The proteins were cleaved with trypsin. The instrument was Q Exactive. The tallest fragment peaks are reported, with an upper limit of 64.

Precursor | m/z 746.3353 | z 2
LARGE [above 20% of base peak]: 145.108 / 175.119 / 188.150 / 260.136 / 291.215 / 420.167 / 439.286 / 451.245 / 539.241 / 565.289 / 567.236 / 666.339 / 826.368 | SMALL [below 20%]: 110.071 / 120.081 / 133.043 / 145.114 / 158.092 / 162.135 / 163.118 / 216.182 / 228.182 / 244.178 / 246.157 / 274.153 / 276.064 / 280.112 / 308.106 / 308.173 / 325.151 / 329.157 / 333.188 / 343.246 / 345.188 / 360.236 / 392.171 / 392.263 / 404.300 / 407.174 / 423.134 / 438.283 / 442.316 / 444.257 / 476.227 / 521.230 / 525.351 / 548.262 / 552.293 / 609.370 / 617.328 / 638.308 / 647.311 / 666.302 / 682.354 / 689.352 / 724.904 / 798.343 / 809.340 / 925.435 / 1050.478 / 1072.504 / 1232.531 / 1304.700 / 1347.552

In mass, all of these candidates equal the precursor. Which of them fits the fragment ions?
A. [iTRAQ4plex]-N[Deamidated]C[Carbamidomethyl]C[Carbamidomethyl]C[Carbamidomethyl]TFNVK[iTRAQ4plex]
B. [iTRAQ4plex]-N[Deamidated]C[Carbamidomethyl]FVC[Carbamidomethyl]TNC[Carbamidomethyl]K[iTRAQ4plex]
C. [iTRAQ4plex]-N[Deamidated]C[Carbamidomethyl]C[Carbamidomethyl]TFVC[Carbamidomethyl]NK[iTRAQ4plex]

Result: B, [iTRAQ4plex]-N[Deamidated]C[Carbamidomethyl]FVC[Carbamidomethyl]TNC[Carbamidomethyl]K[iTRAQ4plex]. The matched b and y ions number 5 for A, 12 for B and 6 for C.

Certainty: almost certain, 99%
Marked peaks: [(291.22, "y1"), (451.25, "y2"), (565.29, "y3"), (666.34, "y4"), (826.37, "y5"), (925.44, "y6"), (1072.50, "y7"), (1232.53, "y8"), (260.14, "b1"), (420.17, "b2"), (567.24, "b3"), (666.30, "b4"), (548.26, "y3-NH3"), (809.34, "y5-NH3"), (392.17, "a2"), (539.24, "a3"), (638.31, "a4"), (280.11, "int C[Carbamidomethyl]F-CO"), (308.11, "int C[Carbamidomethyl]F"), (407.17, "int C[Carbamidomethyl]FV"), (120.08, "F immonium"), (133.04, "C(cam) immonium"), (145.11, "tag ion")]